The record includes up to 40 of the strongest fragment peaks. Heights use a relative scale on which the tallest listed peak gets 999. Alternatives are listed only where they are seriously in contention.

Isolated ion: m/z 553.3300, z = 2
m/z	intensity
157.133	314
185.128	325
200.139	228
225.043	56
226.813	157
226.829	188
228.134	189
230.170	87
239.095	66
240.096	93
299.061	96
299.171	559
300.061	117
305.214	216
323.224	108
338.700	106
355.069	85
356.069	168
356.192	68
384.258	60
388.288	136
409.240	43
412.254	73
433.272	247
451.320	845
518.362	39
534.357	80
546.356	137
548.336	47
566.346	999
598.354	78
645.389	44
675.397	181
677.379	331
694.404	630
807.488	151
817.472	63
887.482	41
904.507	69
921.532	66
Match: ALNLQDK[+304.2071]
Estimated confidence: confident
Modifications: a TMTpro tag on K7
Theoretical neutral mass: 1104.6464 Da
Error: -0.8 ppm
Explained intensity: 68%
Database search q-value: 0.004
Measured neutral mass: 1104.645 Da
Residues the ladder does not order: A1-L2
Peak identities: y1 at 451.320 | y2 at 566.346 | y3 at 694.404 | y4 at 807.488 | y5 at 921.532 | b2 at 185.128 | b3 at 299.171 | b4 at 412.254 | y2-H2O at 548.336 | y3-NH3 at 677.379 | y5-NH3 at 904.507 | a2 at 157.133 | a4 at 384.258 | internal LN-CO at 200.139 | internal LN at 228.134 | internal NLQ at 356.192 | tag ion at 305.214

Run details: The sample was digested using trypsin. Measured on Orbitrap Fusion Lumos.